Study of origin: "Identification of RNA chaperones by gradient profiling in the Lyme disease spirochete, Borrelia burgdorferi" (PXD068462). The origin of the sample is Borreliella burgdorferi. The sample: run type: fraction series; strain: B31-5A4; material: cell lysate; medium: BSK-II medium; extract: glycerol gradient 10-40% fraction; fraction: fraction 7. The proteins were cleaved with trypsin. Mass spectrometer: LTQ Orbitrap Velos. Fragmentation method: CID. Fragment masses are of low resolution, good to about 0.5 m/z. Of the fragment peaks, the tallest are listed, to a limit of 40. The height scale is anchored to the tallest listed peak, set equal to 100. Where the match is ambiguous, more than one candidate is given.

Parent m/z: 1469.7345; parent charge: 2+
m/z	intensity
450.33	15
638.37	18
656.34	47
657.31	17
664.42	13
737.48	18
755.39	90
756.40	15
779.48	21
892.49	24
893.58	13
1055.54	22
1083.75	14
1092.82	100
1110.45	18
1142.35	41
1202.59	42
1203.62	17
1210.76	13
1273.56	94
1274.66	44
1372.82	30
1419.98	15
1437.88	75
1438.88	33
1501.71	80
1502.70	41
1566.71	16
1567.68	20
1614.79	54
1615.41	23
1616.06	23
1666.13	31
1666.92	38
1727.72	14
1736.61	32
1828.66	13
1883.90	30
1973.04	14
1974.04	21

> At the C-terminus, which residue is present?
It is lysine (K).

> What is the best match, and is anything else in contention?
AAVEEGVVPGGGSTLIEVAM(+15.99)YLDTIDTSK (prob. 99%)

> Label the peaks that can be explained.
450.33 (y4), 638.37 (b7-H2O), 656.34 (b7), 657.31 (b7 M+1), 664.42 (y6), 737.48 (b8-H2O), 755.39 (b8), 756.40 (b8 M+1), 779.48 (y7), 892.49 (y8), 893.58 (y8 M+1), 1055.54 (y9), 1083.75 (y21-H2O++), 1092.82 (y21++), 1110.45 (b13), 1142.35 (y22++), 1202.59 (y10), 1203.62 (y10 M+1), 1273.56 (y11), 1274.66 (y11 M+1), 1372.82 (y12), 1437.88 (b16), 1438.88 (b16 M+1), 1501.71 (y13), 1502.70 (y13 M+1), 1566.71 (b17), 1567.68 (b17 M+1), 1614.79 (y14), 1727.72 (y15), 1883.90 (b20), 1973.04 (y18)

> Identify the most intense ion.
That's y21++ at m/z 1092.82, in other words the last 21 residues (PGGGSTLIEVAMYLDTIDTSK), charge 2+.